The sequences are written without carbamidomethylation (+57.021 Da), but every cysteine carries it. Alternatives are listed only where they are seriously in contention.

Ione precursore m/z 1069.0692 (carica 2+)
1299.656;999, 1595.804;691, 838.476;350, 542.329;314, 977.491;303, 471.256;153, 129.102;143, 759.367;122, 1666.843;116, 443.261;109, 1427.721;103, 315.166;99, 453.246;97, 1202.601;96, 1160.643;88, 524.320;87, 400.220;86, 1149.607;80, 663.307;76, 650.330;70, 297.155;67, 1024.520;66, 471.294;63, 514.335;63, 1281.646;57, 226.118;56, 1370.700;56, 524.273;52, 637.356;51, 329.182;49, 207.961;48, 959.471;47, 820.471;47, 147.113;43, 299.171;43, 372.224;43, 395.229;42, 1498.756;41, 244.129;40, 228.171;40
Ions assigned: 147.113 (y1+ +K); 395.229 (y3+ +FT); 524.273 (y4+ +E); 637.356 (y5+ +L); 977.491 (y8+ +PQD); 1202.601 (y10+ +PQ); 1299.656 (y11+ +P); 650.330 (y11++); 1370.700 (y12+ +A); 1427.721 (y13+ +G); 1498.756 (y14+ +A); 1595.804 (y15+ +P); 1666.843 (y16+ +A); 228.171 (b2+ +VK); 471.294 (b5+ +ATA); 542.329 (b6+ +A); 838.476 (b10+); 1160.643 (b13+ +PPQ); 129.102 (y1-H2O+); 1281.646 (y11-H2O+); 524.320 (b6-H2O+); 820.471 (b10-H2O+); 514.335 (a6+); 226.118 (internal-PQ); 244.129 (internal-ATA); 297.155 (internal-APAG); 315.166 (internal-ATAA); 372.224 (internal-KATA); 663.307 (internal-PPQPQD)
Best candidate: VKATAAPAGAPPQPQDLEFTK
ID confidence: almost certain, 99%
Could also be: -
Chemical formula: C96H153N25O30; Monoisotopic mass: 2136.1215 Da; Share of listed intensity explained: 83%; Cleavages seen: 13 of 20; Protein: Cytochrome b-c1 complex subunit 2, mitochondrial (UQCRC2, P22695); Species: Homo sapiens; Order not fixed by the main ion series: V1-K2, A3-A5, P12-Q13, P14-D16, F19-T20

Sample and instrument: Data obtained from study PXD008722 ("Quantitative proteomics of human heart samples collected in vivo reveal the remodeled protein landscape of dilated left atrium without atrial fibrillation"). The material is from Homo sapiens. The sample: material: right atrium biopsy; clinical group: mitral valve regurgitation; fraction: 11. The digesting enzyme was trypsin. Setup: Q Exactive, HCD.